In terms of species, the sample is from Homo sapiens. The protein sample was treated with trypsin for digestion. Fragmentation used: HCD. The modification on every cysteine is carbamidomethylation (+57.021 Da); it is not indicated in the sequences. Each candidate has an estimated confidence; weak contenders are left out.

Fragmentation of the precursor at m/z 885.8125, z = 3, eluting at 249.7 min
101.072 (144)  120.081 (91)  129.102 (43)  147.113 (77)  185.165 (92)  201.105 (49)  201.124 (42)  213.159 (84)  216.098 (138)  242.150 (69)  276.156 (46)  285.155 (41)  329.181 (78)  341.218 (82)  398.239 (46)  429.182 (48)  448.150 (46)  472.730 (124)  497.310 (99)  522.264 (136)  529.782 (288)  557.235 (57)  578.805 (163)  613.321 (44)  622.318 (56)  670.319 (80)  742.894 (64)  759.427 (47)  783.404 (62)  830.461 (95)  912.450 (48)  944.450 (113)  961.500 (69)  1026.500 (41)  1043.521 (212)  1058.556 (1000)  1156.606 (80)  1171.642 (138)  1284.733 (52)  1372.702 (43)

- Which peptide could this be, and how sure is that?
  1) VLQGVNGEM[Oxidation]VLSQLLPMAEQLLEK	confident, 99%

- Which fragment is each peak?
  147.113 (y1) | 276.156 (y2) | 759.427 (y6) | 830.461 (y7) | 961.500 (y8) | 1058.556 (y9) | 529.782 (y9^2) | 1171.642 (y10) | 1284.733 (y11) | 213.159 (b2) | 341.218 (b3) | 398.239 (b4) | 497.310 (b5) | 944.450 (b9) | 1043.521 (b10) | 1156.606 (b11) | 129.102 (y1-H2O) | 1026.500 (b10-NH3) | 185.165 (a2) | 201.124 (LS internal) | 216.098 (SQ internal) | 242.150 (LQ internal) | 285.155 (QGV internal) | 329.181 (LSQ internal) | 429.182 (PMAE internal) | 448.150 (NGEM[Oxidation] internal) | 557.235 (PMAEQ internal) | 670.319 (PMAEQL internal) | 101.072 (immonium Q)

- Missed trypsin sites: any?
  None were missed.

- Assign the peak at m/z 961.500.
  The signal at m/z 961.500 is annotated y8: the last 8 residues (MAEQLLEK), charge 1+.

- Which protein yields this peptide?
  HEAT repeat-containing protein 1 (HEATR1, Q9H583), residues 1021 to 1044.

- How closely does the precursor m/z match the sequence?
  The deviation from the calculated m/z of 885.8080 is +5.0 ppm.